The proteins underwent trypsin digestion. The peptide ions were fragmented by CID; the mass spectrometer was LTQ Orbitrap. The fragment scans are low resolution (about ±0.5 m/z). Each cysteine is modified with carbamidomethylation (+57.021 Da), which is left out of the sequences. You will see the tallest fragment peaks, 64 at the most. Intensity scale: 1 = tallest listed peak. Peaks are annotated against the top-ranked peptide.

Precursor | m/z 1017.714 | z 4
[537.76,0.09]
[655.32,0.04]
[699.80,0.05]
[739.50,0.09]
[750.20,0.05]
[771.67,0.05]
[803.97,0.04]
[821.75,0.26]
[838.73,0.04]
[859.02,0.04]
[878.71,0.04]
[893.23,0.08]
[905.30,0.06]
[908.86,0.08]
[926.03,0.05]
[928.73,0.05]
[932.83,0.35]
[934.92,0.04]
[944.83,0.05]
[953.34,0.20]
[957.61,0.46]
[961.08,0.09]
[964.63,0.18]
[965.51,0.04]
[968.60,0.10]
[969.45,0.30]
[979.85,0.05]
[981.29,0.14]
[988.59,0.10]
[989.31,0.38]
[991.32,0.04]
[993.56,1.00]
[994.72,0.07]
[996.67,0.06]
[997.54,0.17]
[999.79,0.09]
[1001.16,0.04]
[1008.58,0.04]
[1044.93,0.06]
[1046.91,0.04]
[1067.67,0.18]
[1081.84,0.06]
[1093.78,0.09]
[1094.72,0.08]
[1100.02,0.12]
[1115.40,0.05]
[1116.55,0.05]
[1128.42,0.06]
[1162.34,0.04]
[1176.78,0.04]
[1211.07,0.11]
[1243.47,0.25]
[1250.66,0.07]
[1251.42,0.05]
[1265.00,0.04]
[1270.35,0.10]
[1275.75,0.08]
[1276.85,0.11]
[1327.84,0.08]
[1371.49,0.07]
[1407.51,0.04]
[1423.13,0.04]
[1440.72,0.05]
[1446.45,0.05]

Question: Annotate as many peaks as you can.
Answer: 537.76 = y10++, 821.75 = y15++, 988.59 = y17++ +S(+79.97)S(+79.97), 1093.78 = y19++ +PI, 1250.66 = y21++ +FS(+79.97), 1371.49 = y23++ +NQ, 1067.67 = y27+++, 1100.02 = y28+++ +P, 1440.72 = b13, 1046.91 = b18++, 964.63 = b9-NH3, 893.23 = b16-H3PO4++, 1081.84 = b19-H3PO4++, 981.29 = b9 or b17-H2O++, 993.56 = precursor-H3PO4++++, 965.51 = b9-NH3 iso1

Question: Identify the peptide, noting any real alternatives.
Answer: LEPSKSEPLPTFNQFS(+79.97)PIS(+79.97)S(+79.97)PEPEDPVKDNGFGIK
Posterior probability: 90%